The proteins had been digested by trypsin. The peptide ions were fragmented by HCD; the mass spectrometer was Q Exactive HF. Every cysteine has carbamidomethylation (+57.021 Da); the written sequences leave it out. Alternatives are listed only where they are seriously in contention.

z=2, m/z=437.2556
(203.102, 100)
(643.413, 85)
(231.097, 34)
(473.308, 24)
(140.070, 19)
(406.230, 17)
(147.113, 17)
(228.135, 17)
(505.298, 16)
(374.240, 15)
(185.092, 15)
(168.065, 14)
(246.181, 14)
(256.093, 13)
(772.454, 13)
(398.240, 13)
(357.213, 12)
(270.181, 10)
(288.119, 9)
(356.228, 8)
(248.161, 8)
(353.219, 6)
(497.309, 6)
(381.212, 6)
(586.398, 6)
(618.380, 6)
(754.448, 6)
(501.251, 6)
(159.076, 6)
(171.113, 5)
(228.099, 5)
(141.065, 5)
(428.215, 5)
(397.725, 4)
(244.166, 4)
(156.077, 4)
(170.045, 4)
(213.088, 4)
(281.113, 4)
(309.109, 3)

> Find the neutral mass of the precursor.
In daltons, 872.497, from (m/z − 1.00728) × 2.

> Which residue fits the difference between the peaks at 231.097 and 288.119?
gap=57.022; residue=glycine (G); residue mass=57.021

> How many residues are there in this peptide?
It has 8 residues.

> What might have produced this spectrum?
{"TEGLVQVK": 0.99}

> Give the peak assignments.
y(1) 147.113 | y(2) 246.181 | y(3) 374.240 | y(4) 473.308 | y(5) 586.398 | y(6) 643.413 | y(7) 772.454 | b(2) 231.097 | b(3) 288.119 | y(3)-H2O 356.228 | y(3)-NH3 357.213 | y(7)-H2O 754.448 | b(2)-H2O 213.088 | a(2) 203.102 | int(GL) 171.113 | int(VQ) 228.135 | int(GLV) 270.181 | int(GLVQ) 398.240